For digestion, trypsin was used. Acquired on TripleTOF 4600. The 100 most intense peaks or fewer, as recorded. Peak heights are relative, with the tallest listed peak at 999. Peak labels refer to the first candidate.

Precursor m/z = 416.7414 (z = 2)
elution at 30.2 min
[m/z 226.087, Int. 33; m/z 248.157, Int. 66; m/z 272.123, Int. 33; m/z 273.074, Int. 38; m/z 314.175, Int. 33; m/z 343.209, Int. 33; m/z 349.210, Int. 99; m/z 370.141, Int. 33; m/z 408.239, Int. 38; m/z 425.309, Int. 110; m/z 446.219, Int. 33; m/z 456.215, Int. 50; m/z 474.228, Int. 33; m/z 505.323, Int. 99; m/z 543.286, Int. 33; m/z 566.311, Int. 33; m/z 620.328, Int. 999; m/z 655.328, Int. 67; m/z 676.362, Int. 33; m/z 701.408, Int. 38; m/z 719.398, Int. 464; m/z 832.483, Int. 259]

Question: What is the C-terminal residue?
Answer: That is lysine (K).

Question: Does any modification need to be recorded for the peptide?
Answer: No, there is none to report.

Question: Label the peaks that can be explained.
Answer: y2 (248.157); y3 (349.210); y6 (620.328); y7 (719.398); precursor (832.483); VDG internal (272.123)

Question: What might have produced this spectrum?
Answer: IVDGVTTK
How sure: 0.95
Close rivals: none close

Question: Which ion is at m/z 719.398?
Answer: m/z 719.398 = y7; the last 7 residues (VDGVTTK), charge 1+.

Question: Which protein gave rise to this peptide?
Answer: Aminomethyltransferase (amt.L, Q0IH11), residues 385 to 392.

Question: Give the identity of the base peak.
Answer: Assignment for m/z 620.328: y6, i.e. the last 6 residues (DGVTTK), charge 1+.

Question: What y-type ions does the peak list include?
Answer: y2, y3, y6 and y7.